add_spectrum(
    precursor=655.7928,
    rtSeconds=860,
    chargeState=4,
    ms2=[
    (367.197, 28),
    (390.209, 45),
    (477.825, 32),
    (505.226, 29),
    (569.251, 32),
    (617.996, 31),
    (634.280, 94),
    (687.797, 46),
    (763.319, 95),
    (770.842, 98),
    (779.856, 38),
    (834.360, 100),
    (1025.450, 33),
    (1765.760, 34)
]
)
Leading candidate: KEEQEGEKEGETPSVEAEEDTNR - 90%
Mods: none; Calculated monoisotopic mass: 2619.1420 Da; Precursor mass error: +0.0 ppm; Backbone bonds with an ion: 6 of 22; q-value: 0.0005; Observed mass: 2619.142 Da; Order taken from the database: K1-T12, P13-S14, V15-E16, E19-D20, T21-R23
Annotation: 390.209 y3, 634.280 y5, 687.797 b12^2+, 763.319 y6, 770.842 b14-H2O^2+, 779.856 b14^2+, 834.360 y7

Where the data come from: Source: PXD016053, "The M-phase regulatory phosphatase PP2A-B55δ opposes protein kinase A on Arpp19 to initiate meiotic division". The material is from Xenopus laevis. Proteins trypsin-digested overnight, desalted on ZipTip C18; nanoLC (50 cm PepMap C18, 98 min gradient) on Q Exactive Plus, full scan 70,000 resolution, HCD Top20 data-dependent MS/MS. Proteolysis: trypsin. Measurements were performed with Q Exactive Plus as the instrument.